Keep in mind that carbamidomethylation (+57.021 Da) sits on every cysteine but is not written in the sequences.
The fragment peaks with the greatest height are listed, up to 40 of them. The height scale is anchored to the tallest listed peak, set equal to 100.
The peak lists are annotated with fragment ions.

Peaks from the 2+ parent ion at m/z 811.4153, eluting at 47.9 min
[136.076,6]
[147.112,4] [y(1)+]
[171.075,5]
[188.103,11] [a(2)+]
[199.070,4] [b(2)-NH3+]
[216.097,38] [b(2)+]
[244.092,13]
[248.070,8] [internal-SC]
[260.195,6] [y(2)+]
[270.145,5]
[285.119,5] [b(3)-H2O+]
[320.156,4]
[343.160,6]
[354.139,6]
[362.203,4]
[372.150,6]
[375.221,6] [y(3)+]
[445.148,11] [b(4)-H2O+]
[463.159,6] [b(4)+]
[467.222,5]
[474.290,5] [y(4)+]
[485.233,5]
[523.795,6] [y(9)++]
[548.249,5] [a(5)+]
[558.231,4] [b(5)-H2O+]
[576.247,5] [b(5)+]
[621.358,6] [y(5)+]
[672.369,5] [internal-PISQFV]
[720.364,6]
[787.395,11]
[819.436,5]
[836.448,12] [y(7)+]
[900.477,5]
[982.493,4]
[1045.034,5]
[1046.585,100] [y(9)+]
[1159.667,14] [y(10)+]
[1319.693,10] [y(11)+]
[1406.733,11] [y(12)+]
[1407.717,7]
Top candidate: NTSCLPISQFVDLK - 99%
Modifications: only the fixed ones
Share of listed intensity explained: 73%
Backbone bonds with an ion: 10 of 13
From protein: Isoleucine--tRNA ligase, cytoplasmic (NEZAVI_LOCUS10695, A0A9P0HGT8)
Protein positions: 1184-1197
Organism: Nezara viridula
Order taken from the database: N1-T2, P6-I7, S8-Q9
Apparently also in the isolation window: NEVPPHIFAISDGAYVNMLTNK (3+, m/z 810.74): 244.092 b(2)+; 343.160 b(3)+; 362.203 y(3)+; 720.364 y(6)+; 819.436 y(7)+; 982.493 y(8)+

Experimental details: The analysed material came from Nezara viridula. Conditions of this sample: material: salivary glands; sex and stage: mature female; extract: soluble protein extract, trypsin digest. Proteolysis: trypsin. Analysis was carried out on Q Exactive Plus.